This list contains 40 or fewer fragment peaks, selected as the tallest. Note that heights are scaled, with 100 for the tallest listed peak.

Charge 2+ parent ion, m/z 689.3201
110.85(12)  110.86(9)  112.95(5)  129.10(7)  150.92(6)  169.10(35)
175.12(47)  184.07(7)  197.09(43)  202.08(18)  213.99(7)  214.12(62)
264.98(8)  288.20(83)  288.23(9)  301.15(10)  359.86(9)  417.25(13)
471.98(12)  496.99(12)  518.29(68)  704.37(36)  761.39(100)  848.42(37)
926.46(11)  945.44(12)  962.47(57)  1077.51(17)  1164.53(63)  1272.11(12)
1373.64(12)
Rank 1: VNSDNSGWTEIR
Conf.: near certain
Molecular formula: C57H88N18O22; Error: -4.6 ppm; Share of listed intensity explained: 80%; Protein's organism: Homo sapiens; Observed mass: 1376.626 Da
Matched peaks: 175.12: y1 +R, 288.20: y2 +I, 417.25: y3 +E, 518.29: y4 +T, 704.37: y5 +W, 761.39: y6 +G, 848.42: y7 +S, 962.47: y8 +N, 1077.51: y9 +D, 1164.53: y10 +S, 214.12: b2 +VN, 301.15: b3 +S, 945.44: y8-NH3, 197.09: b2-NH3, 184.07: int NS-H2O, 202.08: int NS

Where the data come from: Sample: Homo sapiens. These are HCD spectra.